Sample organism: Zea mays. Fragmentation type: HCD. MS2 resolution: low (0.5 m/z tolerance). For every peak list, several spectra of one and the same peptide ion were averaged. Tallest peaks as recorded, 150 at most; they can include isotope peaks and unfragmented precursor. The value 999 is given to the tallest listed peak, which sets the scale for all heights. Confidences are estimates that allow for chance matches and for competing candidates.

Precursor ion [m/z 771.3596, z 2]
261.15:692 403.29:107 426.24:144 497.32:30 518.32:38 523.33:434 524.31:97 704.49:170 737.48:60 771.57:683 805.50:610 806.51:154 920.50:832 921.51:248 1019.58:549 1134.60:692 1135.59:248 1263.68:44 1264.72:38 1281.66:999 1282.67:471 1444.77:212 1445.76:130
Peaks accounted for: 403.29 -> y3 +VER, 704.49 -> y6 +SDV, 805.50 -> y7 +T, 920.50 -> y8 +D, 1019.58 -> y9 +V, 1134.60 -> y10 +D, 1281.66 -> y11 +F, 1444.77 -> y12 +Y, 261.15 -> b2 +PY, 523.33 -> b4 +FD, 737.48 -> b6 +VD, 1263.68 -> y11-H2O, 524.31 -> b4 isotope, 806.51 -> y7 isotope, 921.51 -> y8 isotope, 1135.59 -> y10 isotope, 1282.67 -> y11 isotope, 1445.76 -> y12 isotope
Proposed peptides:
1) PYFDVDTSDVVER (prob. 0.99)
Elemental formula: C68H100N16O25; Calculated mass: 1540.7046 Da